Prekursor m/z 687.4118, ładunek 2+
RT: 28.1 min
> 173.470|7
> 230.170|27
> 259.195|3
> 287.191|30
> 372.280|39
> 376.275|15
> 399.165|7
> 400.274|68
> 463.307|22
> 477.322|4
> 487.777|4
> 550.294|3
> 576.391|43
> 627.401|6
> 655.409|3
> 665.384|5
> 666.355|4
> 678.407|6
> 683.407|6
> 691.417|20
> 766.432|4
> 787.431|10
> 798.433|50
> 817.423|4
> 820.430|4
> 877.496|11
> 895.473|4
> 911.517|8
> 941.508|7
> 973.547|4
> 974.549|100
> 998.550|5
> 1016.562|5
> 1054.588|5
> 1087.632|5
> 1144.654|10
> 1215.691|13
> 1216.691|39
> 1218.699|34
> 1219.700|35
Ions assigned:
376.275  y1 +K(+229.16)
463.307  y2 +S
576.391  y3 +I
691.417  y4 +D
877.496  y5 +W
974.549  y6 +P
487.777  y6++
1087.632  y7 +L
287.191  b1 +(+229.16)-G
400.274  b2 +L
683.407  b4 +PW
798.433  b5 +D
911.517  b6 +I
998.550  b7 +S
259.195  a1
372.280  a2
655.409  a4
678.407  prec-H2O++
399.165  int(PWD)
230.170  intact tag
Likeliest peptide: (+229.16)-GLPWDISK(+229.16) (prob. 99%)
Mods: a TMT 6/10/11-plex tag on the N-terminus and a TMT 6/10/11-plex tag on K8
Molecular formula: C59[13C]8H106N12[15N]2O16
Monoisotopic mass: 1372.8120 Da
Precursor mass error: -2.2 ppm
Backbone bonds with an ion: 7 of 7
Source protein: Fumarylacetoacetase-like C-terminal domain-containing protein (CTHT_0056680, G0SCC0)
Position in protein: 121-128
Organism: Chaetomium thermophilum
Precursor neutral mass: 1372.809 Da
Stretches of unproven order: none

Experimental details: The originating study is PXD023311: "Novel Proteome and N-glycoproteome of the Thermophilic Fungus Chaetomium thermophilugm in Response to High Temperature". Source organism: Thermochaetoides thermophila. Recorded for this sample: strain: CGMCC 3.17990; material: mycelium; medium: CCM medium; time: 3 days growth; temperature: 30, 50 and 55 °C mixed in one TMT set; fraction: 16. The proteins were cleaved with trypsin. Mass spectrometer: Q Exactive Plus. Fragmentation method: HCD.